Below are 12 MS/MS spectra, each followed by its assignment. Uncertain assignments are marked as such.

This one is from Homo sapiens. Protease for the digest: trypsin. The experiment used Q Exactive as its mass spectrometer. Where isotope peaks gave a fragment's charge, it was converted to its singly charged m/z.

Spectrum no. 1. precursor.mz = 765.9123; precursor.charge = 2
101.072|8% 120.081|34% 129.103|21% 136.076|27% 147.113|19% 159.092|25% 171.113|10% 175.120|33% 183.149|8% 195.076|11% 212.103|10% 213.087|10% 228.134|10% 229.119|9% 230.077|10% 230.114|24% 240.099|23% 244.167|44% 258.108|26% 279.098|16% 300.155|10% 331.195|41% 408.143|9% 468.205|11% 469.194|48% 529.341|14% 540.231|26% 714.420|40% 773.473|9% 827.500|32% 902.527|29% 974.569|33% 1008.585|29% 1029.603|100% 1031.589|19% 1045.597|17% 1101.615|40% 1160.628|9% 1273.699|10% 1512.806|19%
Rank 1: QELDAFLAQALSPK (confident)
What each peak is: b4-NH3 = 469.194, y2 = 244.167, y3 = 331.195, y7 = 714.420, immonium F = 120.081, y9 = 974.569, y8 = 827.500, b2 = 258.108, b5-NH3 = 540.231, a2 = 230.114, b2-H2O = 240.099, y1-H2O = 129.103, y1 = 147.113, y10 = 1045.597, b4-H2O = 468.205, y12 = 1273.699, internal LDA = 300.155, internal LD = 229.119, y11 = 1160.628, a1 = 101.072

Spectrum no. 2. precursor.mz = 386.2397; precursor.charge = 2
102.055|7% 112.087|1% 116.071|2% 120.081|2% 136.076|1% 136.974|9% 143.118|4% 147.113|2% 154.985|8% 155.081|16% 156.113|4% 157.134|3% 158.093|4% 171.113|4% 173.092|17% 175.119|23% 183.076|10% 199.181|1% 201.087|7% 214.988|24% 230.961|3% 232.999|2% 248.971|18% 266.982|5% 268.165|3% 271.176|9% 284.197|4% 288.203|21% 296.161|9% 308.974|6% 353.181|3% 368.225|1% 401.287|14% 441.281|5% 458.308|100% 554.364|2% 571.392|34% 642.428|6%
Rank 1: EALGLLR (confident)
What each peak is: y4 = 458.308, y5 = 571.392, y1 = 175.119, y2 = 288.203, a2 = 173.092, y3 = 401.287, b2-H2O = 183.076, b3-H2O = 296.161, y2-NH3 = 271.176, b2 = 201.087, a1 = 102.055, y6 = 642.428, y4-NH3 = 441.281, internal LG-CO = 143.118, internal LGL = 284.197, y1-NH3 = 158.093, internal LG = 171.113, b4-H2O = 353.181, y5-NH3 = 554.364, immonium R-NH3 = 112.087

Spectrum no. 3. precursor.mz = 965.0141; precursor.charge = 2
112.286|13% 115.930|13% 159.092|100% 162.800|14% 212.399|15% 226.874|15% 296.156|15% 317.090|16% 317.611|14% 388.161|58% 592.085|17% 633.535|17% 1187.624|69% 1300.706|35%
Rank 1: NSWIQIIQDTINTLNR (possible)
What each peak is: immonium W = 159.092, y10 = 1187.624, b3 = 388.161, y11 = 1300.706

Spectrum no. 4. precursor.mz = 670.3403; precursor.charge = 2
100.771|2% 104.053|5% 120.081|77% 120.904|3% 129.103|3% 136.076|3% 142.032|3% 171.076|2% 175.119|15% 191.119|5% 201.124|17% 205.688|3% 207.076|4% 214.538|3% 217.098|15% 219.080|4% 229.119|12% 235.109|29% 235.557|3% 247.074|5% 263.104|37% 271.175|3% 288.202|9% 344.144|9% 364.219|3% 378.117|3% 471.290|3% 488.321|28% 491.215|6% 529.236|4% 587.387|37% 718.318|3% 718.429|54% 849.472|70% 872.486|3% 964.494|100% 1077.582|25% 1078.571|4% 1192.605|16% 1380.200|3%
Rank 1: FDIDMMVSLLR (confident)
What each peak is: y8 = 964.494, immonium F = 120.081, y7 = 849.472, y6 = 718.429, b2 = 263.104, y5 = 587.387, a2 = 235.109, y4 = 488.321, y9 = 1077.582, internal SL = 201.124, y10 = 1192.605, y1 = 175.119, internal DI = 229.119, internal DID = 344.144, y2 = 288.202, b4 = 491.215, immonium M = 104.053, internal DM = 247.074, internal DM-CO = 219.080, y2-NH3 = 271.175, internal DMM = 378.117, y4-NH3 = 471.290

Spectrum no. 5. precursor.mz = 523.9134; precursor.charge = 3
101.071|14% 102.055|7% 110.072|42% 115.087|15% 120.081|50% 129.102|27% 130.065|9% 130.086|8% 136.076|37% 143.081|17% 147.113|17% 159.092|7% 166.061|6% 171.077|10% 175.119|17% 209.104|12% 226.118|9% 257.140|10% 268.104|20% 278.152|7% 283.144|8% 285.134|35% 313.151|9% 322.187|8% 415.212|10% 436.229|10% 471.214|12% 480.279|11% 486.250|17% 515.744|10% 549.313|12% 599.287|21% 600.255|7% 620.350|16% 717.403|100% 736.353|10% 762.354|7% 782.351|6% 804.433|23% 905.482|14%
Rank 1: FHWEQDQIAHMK (confident)
What each peak is: immonium F = 120.081, immonium H = 110.072, b2 = 285.134, y1-H2O = 129.102, y4 = 486.250, y1 = 147.113, immonium Q = 101.071, b3 = 471.214, a2 = 257.140, y3 = 415.212, internal IAH = 322.187, y1-NH3 = 130.086, y2 = 278.152, immonium E = 102.055, immonium W = 159.092, b4 = 600.255

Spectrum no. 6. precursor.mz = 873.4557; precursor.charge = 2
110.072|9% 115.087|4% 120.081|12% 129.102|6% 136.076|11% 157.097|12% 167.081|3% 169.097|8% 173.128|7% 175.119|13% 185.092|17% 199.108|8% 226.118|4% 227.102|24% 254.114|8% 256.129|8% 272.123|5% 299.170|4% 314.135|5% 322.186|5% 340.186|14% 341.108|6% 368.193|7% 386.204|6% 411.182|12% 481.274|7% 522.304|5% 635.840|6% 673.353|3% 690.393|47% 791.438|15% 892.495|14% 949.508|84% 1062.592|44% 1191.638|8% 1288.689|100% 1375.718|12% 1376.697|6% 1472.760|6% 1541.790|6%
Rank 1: VSSPSPELGTTPASIFR (confident)
What each peak is: y12 = 1288.689, y9 = 949.508, y6 = 690.393, y10 = 1062.592, internal PE = 227.102, internal SP = 185.092, y7 = 791.438, y8 = 892.495, internal PEL = 340.186, y1 = 175.119, internal SP-CO = 157.097, y13 = 1375.718, immonium F = 120.081, b3-H2O = 256.129, y11 = 1191.638, internal SSP-H2O = 254.114, internal TP = 199.108, b2-H2O = 169.097, y14 = 1472.760, y15-H2O = 1541.790, y12-H2O++ = 635.840, internal SSP = 272.123, y4 = 522.304, y2 = 322.186, internal SPE = 314.135, internal SP-H2O = 167.081

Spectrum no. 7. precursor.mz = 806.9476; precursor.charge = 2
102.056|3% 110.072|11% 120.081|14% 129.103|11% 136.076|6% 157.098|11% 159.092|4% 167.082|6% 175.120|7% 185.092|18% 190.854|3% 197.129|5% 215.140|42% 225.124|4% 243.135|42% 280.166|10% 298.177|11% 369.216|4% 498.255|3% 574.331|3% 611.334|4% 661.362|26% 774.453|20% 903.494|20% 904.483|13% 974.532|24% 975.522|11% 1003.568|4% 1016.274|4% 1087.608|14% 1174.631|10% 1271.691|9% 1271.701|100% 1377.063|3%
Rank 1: ELVPSLAEISALSQR (confident)
What each peak is: b2 = 243.135, a2 = 215.140, y6 = 661.362, y9 = 974.532, y8 = 903.494, y7 = 774.453, internal PS = 185.092, y10 = 1087.608, internal PS-CO = 157.098, internal PSL = 298.177, y11 = 1174.631, internal PSL-H2O = 280.166, y12 = 1271.691, y1 = 175.120, internal PS-H2O = 167.082, internal VP = 197.129, b2-H2O = 225.124, internal PSLA = 369.216, y5 = 574.331, internal PSLAE = 498.255, a1 = 102.056

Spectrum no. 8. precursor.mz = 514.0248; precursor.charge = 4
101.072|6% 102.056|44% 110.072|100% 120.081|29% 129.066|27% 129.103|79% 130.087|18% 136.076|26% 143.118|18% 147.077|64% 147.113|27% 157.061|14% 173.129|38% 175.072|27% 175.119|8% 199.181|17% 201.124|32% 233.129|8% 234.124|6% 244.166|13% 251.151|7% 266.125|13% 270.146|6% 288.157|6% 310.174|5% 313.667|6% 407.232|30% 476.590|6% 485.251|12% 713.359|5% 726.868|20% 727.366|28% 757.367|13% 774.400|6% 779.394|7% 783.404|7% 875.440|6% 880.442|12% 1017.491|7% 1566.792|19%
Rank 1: SSSLLIHQAVHTDEKPYK (probable) or SSLSLIHQAVHTDEKPYK (unlikely)
What each peak is under the best match: immonium H = 110.072, y1-H2O = 129.103, a2 = 147.077, immonium E = 102.056, internal SL-CO = 173.129, internal SL = 201.124, y3 = 407.232, y12++ isotope = 727.366, y1 = 147.113, b2 = 175.072, immonium Y = 136.076, y12++ = 726.868, y1-NH3 = 130.087, b2-H2O = 157.061, internal HQ = 266.125, y7 = 880.442, y6 = 779.394, y8 = 1017.491, y13++ = 783.404, internal IH = 251.151, y13-H2O++ = 774.400, immonium Q = 101.072, internal SSL-H2O = 270.146, internal SSL = 288.157, y2 = 310.174

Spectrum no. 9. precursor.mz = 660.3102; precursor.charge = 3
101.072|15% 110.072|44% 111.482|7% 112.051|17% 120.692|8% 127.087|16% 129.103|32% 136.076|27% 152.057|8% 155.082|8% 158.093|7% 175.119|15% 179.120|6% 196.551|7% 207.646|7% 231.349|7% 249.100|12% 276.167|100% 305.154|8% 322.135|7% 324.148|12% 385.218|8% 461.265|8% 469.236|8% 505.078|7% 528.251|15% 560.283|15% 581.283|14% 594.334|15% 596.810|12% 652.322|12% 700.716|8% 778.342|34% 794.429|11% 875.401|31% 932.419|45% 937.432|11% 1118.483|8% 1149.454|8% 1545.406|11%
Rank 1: KEWHGPPSQGPSYHDTR (probable)
What each peak is: y2 = 276.167, y8 = 932.419, immonium H = 110.072, y6 = 778.342, y7 = 875.401, immonium Y = 136.076, internal GP-CO = 127.087, immonium Q = 101.072, y4 = 528.251, y1 = 175.119, b4 = 581.283, internal WH = 324.148, internal GP = 155.082, y1-NH3 = 158.093

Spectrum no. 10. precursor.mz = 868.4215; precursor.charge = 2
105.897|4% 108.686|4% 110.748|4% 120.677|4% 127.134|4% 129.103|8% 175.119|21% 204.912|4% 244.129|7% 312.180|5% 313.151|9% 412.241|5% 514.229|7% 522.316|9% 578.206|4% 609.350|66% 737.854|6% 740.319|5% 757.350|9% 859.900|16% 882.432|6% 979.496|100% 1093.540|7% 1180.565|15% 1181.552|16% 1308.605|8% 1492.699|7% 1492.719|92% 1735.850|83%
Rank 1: KDPSGASNPSADSPLHR (confident)
What each peak is: y9 = 979.496, y15 = 1492.719, y5 = 609.350, y1 = 175.119, precursor-NH3++ = 859.900, y11 = 1180.565, internal PSGA = 313.151, b8 = 757.350, y4 = 522.316, internal PSGASN = 514.229, b2 = 244.129, y10 = 1093.540, y15-H2O++ = 737.854, b8-NH3 = 740.319, y2 = 312.180

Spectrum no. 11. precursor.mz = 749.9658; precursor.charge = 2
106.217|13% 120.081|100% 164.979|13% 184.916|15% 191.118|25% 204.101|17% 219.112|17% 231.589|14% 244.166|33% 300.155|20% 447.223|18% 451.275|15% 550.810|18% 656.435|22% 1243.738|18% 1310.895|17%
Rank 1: FALDVLAILTVVPK (probable)
What each peak is: immonium F = 120.081, y2 = 244.166, a2 = 191.118, y6 = 656.435, internal ALD = 300.155, b4 = 447.223, b2 = 219.112

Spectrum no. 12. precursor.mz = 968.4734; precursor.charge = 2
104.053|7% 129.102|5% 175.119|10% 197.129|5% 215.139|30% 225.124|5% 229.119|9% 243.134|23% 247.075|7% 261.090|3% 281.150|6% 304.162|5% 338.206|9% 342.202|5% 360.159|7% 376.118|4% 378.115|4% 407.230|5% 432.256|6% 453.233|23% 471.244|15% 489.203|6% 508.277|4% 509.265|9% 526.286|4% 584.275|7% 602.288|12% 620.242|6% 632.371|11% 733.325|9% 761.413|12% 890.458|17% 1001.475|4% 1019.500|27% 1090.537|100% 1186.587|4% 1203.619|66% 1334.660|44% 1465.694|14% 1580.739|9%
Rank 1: ELLDMMIAEEESLKER (confident)
What each peak is: y9 = 1090.537, y10 = 1203.619, y11 = 1334.660, a2 = 215.139, y8 = 1019.500, b2 = 243.134, b4-H2O = 453.233, y7 = 890.458, b4 = 471.244, y12 = 1465.694, b5 = 602.288, y6 = 761.413, y5 = 632.371, y1 = 175.119, internal LD = 229.119, y13 = 1580.739, b6 = 733.325, b3-H2O = 338.206, b5-H2O = 584.275, internal LDM = 360.159, internal DM = 247.075, immonium M = 104.053, y3 = 432.256, b2-H2O = 225.124, internal LLD = 342.202, y2 = 304.162, y10-NH3 = 1186.587, internal DMM = 378.115